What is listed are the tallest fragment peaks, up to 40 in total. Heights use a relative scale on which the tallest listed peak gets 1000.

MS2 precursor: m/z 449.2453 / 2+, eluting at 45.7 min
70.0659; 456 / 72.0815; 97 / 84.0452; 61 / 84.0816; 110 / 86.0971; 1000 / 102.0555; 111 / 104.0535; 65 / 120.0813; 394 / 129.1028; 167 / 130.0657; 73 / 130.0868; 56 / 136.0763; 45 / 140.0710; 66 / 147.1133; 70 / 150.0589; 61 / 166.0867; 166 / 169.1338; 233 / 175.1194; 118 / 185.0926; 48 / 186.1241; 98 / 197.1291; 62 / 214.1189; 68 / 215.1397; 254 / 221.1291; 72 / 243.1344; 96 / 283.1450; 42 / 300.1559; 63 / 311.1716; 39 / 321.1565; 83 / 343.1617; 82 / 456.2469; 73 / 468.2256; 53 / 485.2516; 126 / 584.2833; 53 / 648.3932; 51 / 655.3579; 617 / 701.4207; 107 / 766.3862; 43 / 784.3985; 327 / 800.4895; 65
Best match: IEGIFYR (firm, 99%)
Elemental formula: C43H64N10O11; Calculated monoisotopic mass: 896.4756 Da; Explained intensity: 58%; Bonds covered: 5 of 6; Order taken from the database: F5-Y6
Fragment assignments: {"84.0452": "E-H2O immonium", "86.0971": "L/I immonium", "102.0555": "E immonium", "120.0813": "F immonium", "136.0763": "Y immonium", "175.1194": "y(1)", "215.1397": "a(2)", "243.1344": "b(2)", "300.1559": "b(3)", "321.1565": "y(2)-NH3", "468.2256": "y(3)-NH3", "485.2516": "y(3)", "655.3579": "y(5)", "766.3862": "y(6)-H2O", "784.3985": "y(6)"}

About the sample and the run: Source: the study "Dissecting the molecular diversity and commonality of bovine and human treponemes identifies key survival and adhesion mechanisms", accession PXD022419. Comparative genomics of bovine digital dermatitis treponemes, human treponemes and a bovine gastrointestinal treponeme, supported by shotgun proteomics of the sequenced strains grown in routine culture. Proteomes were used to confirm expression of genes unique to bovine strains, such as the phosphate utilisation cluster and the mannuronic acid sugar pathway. Conditions of this sample: organism: Treponema phagedenis; material: cell pellet. Cleaved with trypsin. The experiment used Q Exactive as its mass spectrometer.